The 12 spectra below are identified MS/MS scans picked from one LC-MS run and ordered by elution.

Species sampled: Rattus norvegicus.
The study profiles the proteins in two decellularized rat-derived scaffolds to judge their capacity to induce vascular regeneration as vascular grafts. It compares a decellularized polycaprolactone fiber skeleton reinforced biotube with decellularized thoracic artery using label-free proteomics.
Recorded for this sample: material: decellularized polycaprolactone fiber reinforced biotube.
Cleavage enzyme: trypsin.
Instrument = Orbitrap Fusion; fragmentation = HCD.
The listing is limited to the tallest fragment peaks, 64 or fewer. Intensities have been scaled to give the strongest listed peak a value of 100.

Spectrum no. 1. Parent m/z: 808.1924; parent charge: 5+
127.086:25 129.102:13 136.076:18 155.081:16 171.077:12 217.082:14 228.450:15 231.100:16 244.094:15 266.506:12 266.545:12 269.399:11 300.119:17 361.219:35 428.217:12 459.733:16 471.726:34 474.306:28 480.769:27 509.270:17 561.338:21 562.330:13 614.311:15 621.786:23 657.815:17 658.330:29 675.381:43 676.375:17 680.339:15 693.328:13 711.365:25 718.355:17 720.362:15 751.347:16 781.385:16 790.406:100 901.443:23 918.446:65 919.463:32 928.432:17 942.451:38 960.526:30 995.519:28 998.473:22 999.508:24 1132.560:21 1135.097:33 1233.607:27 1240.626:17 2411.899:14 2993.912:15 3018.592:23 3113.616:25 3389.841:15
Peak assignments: 136.076: immonium Y, 217.082: TD internal, 231.100: TE internal, 244.094: QD internal, 300.119: DSP internal, 361.219: y3, 428.217: DKPS internal, 459.733: y8^2, 474.306: y4, 509.270: y9^2, 561.338: y5, 658.330: y12-17^2, 675.381: y6, 790.406: y7, 901.443: y8-17, 999.508: y9-18, 1132.560: y10, 1233.607: y11, 1240.626: b13
First choice: GDSPASSKPVSINYQTEIDKPSQM[Oxidation]QVTDVQDNSISVR
Match confidence: fairly confident, 90%
Calculated monoisotopic mass: 4035.9331 Da; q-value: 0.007; Observed mass: 4035.926 Da

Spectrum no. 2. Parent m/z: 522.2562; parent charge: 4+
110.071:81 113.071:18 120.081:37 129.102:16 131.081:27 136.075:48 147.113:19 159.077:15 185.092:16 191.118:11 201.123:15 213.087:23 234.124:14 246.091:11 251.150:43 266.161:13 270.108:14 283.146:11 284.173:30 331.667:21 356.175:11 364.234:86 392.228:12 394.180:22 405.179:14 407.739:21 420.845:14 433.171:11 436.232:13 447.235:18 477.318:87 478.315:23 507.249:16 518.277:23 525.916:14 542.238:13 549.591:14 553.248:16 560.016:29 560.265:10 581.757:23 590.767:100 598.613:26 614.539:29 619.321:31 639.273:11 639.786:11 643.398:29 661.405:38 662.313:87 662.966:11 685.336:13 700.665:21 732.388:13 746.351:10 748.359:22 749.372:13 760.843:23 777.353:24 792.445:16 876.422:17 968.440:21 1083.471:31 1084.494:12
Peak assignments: 110.071: immonium H, 129.102: y1-18, 136.075: immonium Y, 147.113: y1, 185.092: PS internal, 213.087: PD internal, 246.091: MN internal, 251.150: b2, 266.161: y2-18, 270.108: PDG internal, 284.173: y2, 364.234: b3, 394.180: y10^3, 433.171: PDGY internal, 447.235: y3, 477.318: b4, 518.277: y4, 542.238: y9^2, 581.757: y10-18^2, 590.767: y10^2, 619.321: y5, 639.273: y11-17^2, 643.398: b6-18, 661.405: b6, 748.359: y6, 792.445: b7, 968.440: y8, 1083.471: y9
First choice: IHLLPSMNPDGYETAYHK
Match confidence: confident, 99%
Calculated monoisotopic mass: 2084.9990 Da; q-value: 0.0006; Observed mass: 2084.996 Da

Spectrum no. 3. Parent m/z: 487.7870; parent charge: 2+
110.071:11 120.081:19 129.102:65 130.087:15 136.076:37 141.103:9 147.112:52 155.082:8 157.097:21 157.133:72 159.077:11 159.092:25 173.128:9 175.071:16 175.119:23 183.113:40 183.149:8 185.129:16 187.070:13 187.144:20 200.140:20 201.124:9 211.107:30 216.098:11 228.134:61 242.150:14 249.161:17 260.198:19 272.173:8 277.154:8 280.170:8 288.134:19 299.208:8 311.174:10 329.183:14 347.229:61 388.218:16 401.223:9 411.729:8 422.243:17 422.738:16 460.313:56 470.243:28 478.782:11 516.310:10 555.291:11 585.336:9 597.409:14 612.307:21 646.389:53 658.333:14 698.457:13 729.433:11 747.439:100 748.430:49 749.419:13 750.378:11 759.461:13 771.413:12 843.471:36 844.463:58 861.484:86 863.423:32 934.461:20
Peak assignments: 129.102: y1-18, 130.087: y1-17, 147.112: y1, 159.092: immonium W, 173.128: IS-28 internal, 183.113: IS-18 internal, 200.140: a2, 201.124: IS internal, 211.107: b2-17, 216.098: NT internal, 228.134: b2, 260.198: y2, 288.134: TW internal, 311.174: b3-18, 329.183: b3, 347.229: y3, 422.243: y7-18^2, 460.313: y4, 478.782: precursor-18^2, 646.389: y5, 729.433: y6-18, 747.439: y6, 843.471: y7-18, 844.463: y7-17, 861.484: y7
First choice: LNTWISLK
Match confidence: confident, 99%
Calculated monoisotopic mass: 973.5597 Da; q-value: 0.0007; Observed mass: 973.559 Da

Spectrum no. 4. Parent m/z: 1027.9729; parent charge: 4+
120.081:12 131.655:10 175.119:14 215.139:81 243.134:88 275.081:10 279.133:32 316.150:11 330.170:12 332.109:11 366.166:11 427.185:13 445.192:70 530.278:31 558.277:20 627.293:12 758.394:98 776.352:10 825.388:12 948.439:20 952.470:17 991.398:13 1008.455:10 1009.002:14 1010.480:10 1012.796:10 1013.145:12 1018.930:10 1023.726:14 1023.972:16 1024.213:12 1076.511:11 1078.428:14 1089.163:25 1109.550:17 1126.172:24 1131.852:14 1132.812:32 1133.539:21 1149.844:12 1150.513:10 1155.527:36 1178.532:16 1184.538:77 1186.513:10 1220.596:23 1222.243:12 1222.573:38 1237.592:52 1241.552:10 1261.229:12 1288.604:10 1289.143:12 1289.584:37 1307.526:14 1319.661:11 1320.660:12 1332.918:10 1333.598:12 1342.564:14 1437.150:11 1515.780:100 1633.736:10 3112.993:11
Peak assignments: 175.119: y1, 215.139: a2, 243.134: b2, 275.081: NC[Carbamidomethyl] internal, 316.150: SDI internal, 330.170: b3, 332.109: ESD internal, 427.185: b4-18, 445.192: b4, 530.278: a5, 558.277: b5, 627.293: b6-18, 758.394: y13^2, 948.439: y7, 1009.002: y17^2, 1023.726: precursor-17^4, 1023.972: precursor-17^4+i, 1089.163: y27^3, 1131.852: y28^3, 1155.527: y29^3, 1184.538: y30^3, 1220.596: y10, 1222.243: y31^3, 1222.573: y31^3+i, 1237.592: y21^2, 1289.584: y33^3, 1319.661: y11, 1320.660: y11+i, 1515.780: y13
First choice: LESDISAQTEYC[Carbamidomethyl]HTPC[Carbamidomethyl]TVNC[Carbamidomethyl]NIPVVSGKEC[Carbamidomethyl]EEIIR
Match confidence: fairly confident, 90%
Calculated monoisotopic mass: 4107.8646 Da; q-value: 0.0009; Observed mass: 4107.862 Da

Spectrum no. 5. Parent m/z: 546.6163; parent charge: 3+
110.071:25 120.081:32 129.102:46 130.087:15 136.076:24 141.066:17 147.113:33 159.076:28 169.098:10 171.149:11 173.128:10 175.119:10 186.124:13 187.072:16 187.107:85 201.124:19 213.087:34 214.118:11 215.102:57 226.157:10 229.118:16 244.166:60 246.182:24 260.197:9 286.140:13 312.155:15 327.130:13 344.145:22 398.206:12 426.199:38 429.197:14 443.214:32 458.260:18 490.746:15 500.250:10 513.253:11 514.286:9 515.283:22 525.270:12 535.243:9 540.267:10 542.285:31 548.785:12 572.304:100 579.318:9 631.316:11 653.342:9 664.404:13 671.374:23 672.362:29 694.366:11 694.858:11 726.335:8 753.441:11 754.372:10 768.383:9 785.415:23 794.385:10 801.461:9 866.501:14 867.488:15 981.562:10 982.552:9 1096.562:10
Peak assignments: 129.102: y1-18, 130.087: y1-17, 147.113: y1, 186.124: VN-28 internal, 187.107: a2, 201.124: DI-28 internal, 213.087: PD internal, 214.118: VN internal, 215.102: b2, 229.118: DI internal, 246.182: y2, 312.155: DVP internal, 327.130: GGPD internal, 344.145: DID internal, 426.199: PDVN internal, 443.214: b4, 458.260: y4, 514.286: a5, 515.283: y5, 525.270: PDVNV internal, 540.267: y11-17^2, 542.285: b5, 548.785: y11^2, 572.304: y6, 671.374: y7, 768.383: y8-17, 785.415: y8, 1096.562: y11
First choice: VDIDVPDVNVGGPDVK
Match confidence: confident, 99%
Calculated monoisotopic mass: 1636.8308 Da; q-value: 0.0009; Observed mass: 1636.827 Da

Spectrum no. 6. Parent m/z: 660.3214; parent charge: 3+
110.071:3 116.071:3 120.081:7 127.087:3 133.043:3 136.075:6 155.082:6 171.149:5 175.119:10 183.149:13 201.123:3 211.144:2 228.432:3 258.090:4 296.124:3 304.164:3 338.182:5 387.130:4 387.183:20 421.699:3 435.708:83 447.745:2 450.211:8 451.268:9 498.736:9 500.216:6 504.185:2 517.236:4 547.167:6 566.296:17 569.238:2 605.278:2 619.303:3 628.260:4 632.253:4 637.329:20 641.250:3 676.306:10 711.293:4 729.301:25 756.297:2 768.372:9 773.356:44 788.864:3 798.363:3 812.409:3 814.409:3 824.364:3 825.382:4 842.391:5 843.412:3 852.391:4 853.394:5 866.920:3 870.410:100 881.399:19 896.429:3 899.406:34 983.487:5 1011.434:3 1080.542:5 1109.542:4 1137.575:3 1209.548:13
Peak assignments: 127.087: GP-28 internal, 155.082: GP internal, 175.119: y1, 183.149: PL-28 internal, 211.144: PL internal, 304.164: y2, 387.183: y6^2, 435.708: y7^2, 628.260: PVDSND internal, 676.306: y5, 711.293: b7-18, 729.301: b7, 773.356: y6, 824.364: b8-18, 842.391: b8, 852.391: y7-18, 853.394: y7-17, 870.410: y7, 881.399: b9-18, 899.406: b9, 983.487: y8, 1080.542: y9, 1109.542: b11, 1137.575: y10
First choice: TPVDSNDLGPLPPGWEER
Match confidence: confident, 98%
Calculated monoisotopic mass: 1977.9432 Da; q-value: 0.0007; Observed mass: 1977.942 Da

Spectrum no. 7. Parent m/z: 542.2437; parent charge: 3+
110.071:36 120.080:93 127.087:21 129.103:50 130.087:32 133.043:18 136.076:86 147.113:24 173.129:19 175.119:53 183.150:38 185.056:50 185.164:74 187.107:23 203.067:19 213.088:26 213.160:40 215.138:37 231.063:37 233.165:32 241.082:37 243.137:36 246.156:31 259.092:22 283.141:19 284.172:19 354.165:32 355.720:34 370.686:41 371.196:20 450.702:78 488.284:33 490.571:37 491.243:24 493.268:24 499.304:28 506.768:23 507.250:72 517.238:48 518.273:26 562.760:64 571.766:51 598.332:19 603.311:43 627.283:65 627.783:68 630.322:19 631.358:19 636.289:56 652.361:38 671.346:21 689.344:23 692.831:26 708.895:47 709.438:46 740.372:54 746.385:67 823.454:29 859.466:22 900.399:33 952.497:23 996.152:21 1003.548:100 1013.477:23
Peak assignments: 110.071: immonium H, 133.043: immonium C(cam), 175.119: y1, 213.088: a2, 241.082: b2, 246.156: y2, 354.165: b3, 370.686: y6^2, 450.702: y7^2, 488.284: y4, 507.250: y8^2, 562.760: y9-18^2, 571.766: y9^2, 603.311: y5, 627.283: y10-18^2, 627.783: y10-17^2, 636.289: y10^2, 692.831: y11^2, 740.372: y6, 900.399: y7, 1013.477: y8
First choice: [Gln->pyro-Glu]-QELEEIC[Carbamidomethyl]HDLEAR
Match confidence: fairly confident, 90%
Calculated monoisotopic mass: 1623.7199 Da; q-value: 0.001; Observed mass: 1623.709 Da

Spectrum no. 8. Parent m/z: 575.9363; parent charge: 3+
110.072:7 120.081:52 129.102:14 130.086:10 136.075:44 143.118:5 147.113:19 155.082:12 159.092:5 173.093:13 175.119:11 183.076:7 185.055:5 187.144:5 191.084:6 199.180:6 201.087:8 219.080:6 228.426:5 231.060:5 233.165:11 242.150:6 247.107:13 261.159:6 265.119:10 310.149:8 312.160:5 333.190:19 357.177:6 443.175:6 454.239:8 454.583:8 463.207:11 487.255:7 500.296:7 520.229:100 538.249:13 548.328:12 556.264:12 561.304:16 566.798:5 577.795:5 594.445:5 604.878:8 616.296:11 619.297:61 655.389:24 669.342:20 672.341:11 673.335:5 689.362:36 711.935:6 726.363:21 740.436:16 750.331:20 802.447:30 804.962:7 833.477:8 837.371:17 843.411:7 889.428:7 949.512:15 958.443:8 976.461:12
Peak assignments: 136.075: immonium Y, 175.119: y1, 191.084: SM-28 internal, 219.080: SM internal, 310.149: y5^2, 443.175: b4, 463.207: y3, 520.229: y4, 538.249: b5-18, 556.264: b5, 619.297: y5, 669.342: b6, 726.363: b7, 750.331: y6, 837.371: y7, 889.428: b8, 958.443: b9-18, 976.461: b9
First choice: DPETLLGYSMVGC[Carbamidomethyl]QR
Match confidence: confident, 99%
Calculated monoisotopic mass: 1724.7862 Da; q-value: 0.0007; Observed mass: 1724.787 Da
Probably mixed in: EAFLQEVWK (2+, m/z 575.30): 147.113: y1, 201.087: b2, 333.190: y2, 561.304: y4, 689.362: y5, 802.447: y6, 949.512: y7

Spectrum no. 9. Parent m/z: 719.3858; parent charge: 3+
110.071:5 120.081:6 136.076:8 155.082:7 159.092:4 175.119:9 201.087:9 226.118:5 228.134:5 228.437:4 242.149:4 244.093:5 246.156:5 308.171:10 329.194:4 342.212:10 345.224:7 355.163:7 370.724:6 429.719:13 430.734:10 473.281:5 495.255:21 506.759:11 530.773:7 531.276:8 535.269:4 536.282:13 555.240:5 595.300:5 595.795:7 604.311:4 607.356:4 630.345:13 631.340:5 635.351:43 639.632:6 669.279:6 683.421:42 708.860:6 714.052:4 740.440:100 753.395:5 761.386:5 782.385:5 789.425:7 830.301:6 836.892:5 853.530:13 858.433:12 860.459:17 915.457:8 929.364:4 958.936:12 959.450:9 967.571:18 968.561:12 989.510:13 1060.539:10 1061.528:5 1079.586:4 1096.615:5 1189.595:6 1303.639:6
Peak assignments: 110.071: immonium H, 155.082: PG internal, 175.119: y1, 201.087: AE internal, 226.118: PGA internal, 228.134: NL internal, 242.149: LQ internal, 244.093: EN internal, 246.156: y2, 308.171: b3, 342.212: y6^2, 345.224: y3, 355.163: PGAE internal, 370.724: y7^2, 430.734: b9^2, 473.281: y4, 495.255: b10^2, 530.773: b11^2, 531.276: b11^2+i, 536.282: b5, 555.240: PGAEAE internal, 595.300: b12^2, 607.356: a6, 635.351: b6, 683.421: y6, 708.860: b14^2, 740.440: y7, 789.425: b8, 853.530: y8, 860.459: b9, 967.571: y9, 989.510: b10, 1060.539: b11, 1079.586: y10-17, 1096.615: y10, 1189.595: b12, 1303.639: b13
First choice: GIHVEVPGAEAENLGPLQVAR
Match confidence: confident, 99%
Calculated monoisotopic mass: 2155.1386 Da; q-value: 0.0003; Observed mass: 2155.136 Da

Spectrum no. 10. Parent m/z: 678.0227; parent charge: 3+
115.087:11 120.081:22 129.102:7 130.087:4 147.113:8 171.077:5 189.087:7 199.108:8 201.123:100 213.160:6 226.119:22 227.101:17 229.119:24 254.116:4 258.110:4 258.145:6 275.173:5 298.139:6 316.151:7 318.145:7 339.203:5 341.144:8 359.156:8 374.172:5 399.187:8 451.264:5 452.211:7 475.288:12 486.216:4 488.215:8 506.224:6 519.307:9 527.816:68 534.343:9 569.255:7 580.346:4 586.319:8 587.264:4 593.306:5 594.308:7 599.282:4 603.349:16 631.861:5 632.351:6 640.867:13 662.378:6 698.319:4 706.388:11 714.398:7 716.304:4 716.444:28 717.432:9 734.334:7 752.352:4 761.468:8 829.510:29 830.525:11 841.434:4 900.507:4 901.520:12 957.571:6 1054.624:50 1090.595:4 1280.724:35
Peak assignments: 120.081: immonium F, 129.102: y1-18, 130.087: y1-17, 147.113: y1, 171.077: ST-18 internal, 189.087: ST internal, 201.123: a2, 226.119: PQ internal, 229.119: b2, 258.145: y2-17, 275.173: y2, 298.139: b3-18, 316.151: b3, 339.203: PQL internal, 374.172: FPE internal, 399.187: b4-18, 475.288: y4, 486.216: b5-18, 519.307: y9-17^2, 527.816: y9^2, 580.346: PQLLQ internal, 586.319: y5-17, 587.264: b6-18, 603.349: y5, 631.861: y11-18^2, 632.351: y11-17^2, 640.867: y11^2, 714.398: y12^2, 716.444: y6, 734.334: b7-18, 752.352: b7, 829.510: y7, 957.571: y8, 1054.624: y9, 1280.724: y11
First choice: DISTSTFPEPQLLQSIQK
Match confidence: confident, 99%
Calculated monoisotopic mass: 2031.0524 Da; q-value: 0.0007; Observed mass: 2031.046 Da

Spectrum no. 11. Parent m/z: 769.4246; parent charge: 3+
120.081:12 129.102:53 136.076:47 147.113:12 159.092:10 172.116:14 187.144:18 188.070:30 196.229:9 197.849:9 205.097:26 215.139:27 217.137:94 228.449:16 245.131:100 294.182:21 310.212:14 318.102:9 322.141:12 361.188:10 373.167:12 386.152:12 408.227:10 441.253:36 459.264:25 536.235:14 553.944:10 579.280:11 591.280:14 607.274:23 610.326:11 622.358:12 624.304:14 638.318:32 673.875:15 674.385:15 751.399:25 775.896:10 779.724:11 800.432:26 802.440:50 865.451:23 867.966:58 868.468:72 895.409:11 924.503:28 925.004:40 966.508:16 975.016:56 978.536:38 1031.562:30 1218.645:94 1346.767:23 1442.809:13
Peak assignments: 120.081: immonium F, 129.102: y1-18, 147.113: y1, 187.144: IT-28 internal, 215.139: IT internal, 217.137: a2, 245.131: b2, 294.182: y2, 408.227: y3, 441.253: b4-18, 459.264: b4, 622.358: y5, 673.875: y12^2, 802.440: y15^2, 867.966: y16^2, 868.468: y16^2+i, 924.503: y17^2, 925.004: y17^2+i, 966.508: y18-17^2, 975.016: y18^2, 1031.562: y19^2, 1218.645: y11
First choice: MLITIMGTVKPNANSITLNFK
Match confidence: confident, 99%
Calculated monoisotopic mass: 2305.2538 Da; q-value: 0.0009; Observed mass: 2305.252 Da

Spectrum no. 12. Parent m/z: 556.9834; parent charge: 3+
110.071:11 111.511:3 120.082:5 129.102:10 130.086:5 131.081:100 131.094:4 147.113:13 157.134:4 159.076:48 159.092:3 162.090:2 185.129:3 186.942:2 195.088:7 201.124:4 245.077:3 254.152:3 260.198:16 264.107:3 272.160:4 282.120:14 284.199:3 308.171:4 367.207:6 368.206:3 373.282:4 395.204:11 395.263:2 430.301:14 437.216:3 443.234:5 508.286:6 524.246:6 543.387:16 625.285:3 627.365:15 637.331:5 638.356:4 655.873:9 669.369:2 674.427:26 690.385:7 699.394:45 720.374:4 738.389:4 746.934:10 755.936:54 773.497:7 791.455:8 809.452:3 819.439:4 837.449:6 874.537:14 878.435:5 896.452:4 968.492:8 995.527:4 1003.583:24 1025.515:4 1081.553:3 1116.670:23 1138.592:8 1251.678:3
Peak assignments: 110.071: immonium H, 129.102: y1-18, 130.086: y1-17, 131.081: a2, 147.113: y1, 157.134: AL-28 internal, 159.076: b2, 185.129: AL internal, 195.088: GH internal, 201.124: LS internal, 254.152: b3-18, 260.198: y2, 264.107: SGH-18 internal, 272.160: b3, 282.120: SGH internal, 284.199: LGL internal, 308.171: GHL internal, 373.282: y3, 395.204: LSGH internal, 430.301: y4, 437.216: GHLE internal, 543.387: y5, 627.365: y11^2, 655.873: y12^2, 674.427: y6, 690.385: y13-18^2, 699.394: y13^2, 746.934: y14-18^2, 755.936: y14^2, 773.497: y7, 791.455: y15^2, 874.537: y8, 878.435: b9-18, 896.452: b9, 995.527: b10, 1003.583: y9, 1116.670: y10
First choice: SALSGHLETVMLGLLK
Match confidence: confident, 99%
Calculated monoisotopic mass: 1667.9280 Da; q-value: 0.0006; Observed mass: 1667.928 Da